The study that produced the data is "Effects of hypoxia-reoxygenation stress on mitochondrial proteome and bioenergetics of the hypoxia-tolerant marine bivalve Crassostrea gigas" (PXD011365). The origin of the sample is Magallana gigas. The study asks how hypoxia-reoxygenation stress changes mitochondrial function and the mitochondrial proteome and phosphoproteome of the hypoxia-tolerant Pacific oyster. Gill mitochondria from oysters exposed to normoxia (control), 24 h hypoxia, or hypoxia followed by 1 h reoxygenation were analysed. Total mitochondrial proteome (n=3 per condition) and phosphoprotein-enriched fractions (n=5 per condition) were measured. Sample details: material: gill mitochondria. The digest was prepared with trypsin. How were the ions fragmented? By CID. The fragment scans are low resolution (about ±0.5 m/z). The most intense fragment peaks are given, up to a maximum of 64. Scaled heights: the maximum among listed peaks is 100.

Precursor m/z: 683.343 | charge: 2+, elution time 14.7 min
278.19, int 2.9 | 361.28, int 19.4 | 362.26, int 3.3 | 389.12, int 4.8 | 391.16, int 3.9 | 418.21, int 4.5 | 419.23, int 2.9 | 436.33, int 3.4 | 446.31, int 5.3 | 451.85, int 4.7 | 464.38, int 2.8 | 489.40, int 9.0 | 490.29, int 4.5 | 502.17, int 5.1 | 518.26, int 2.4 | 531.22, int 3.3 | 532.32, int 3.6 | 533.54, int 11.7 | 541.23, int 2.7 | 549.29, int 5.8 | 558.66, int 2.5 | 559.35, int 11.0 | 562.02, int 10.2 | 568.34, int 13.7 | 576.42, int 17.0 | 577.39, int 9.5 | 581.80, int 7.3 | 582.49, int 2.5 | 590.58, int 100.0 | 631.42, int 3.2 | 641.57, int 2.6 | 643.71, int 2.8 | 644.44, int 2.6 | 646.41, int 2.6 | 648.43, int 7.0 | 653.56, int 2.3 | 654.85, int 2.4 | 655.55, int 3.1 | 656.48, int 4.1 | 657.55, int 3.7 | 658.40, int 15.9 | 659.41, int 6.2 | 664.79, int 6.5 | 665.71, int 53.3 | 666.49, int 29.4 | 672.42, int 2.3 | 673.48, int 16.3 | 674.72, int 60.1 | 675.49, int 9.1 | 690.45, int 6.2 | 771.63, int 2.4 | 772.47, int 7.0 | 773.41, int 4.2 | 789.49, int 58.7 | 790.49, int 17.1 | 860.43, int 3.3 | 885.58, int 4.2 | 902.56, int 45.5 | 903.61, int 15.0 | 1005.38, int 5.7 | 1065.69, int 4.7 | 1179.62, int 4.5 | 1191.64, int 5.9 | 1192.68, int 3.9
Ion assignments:
- y11(2+), 590.58
- prec-H2O(2+), 674.72
- y7, 789.49
- y8, 902.56
- y3, 361.28
- b8, 790.49
- y5, 576.42
- y6-NH3, 673.48
- b7-H2O, 658.40
- y8 isotope, 903.61
- y9(2+), 533.54
- b6-H2O or y5-NH3, 559.35
- y10(2+), 562.02
- b6, 577.39
- y4, 489.40
- a7, 648.43
- b7-H2O isotope, 659.41
- y6, 690.45
- b12, 1191.64
- b5-H2O, 446.31
- y9, 1065.69
- y8(2+), 451.85
- y11, 1179.62
- y8-NH3, 885.58
- b12 isotope, 1192.68
- a5, 436.33
- y3 isotope, 362.26
- b9-NH3, 860.43
- b5, 464.38
- y6-H2O, 672.42
Putative peptide: GEGGYLVNSKGER
Est. probability: 0.99
Monoisotopic mass: 1364.6684 Da
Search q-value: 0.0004
Stretches of unproven order: G1-E2, G11-E12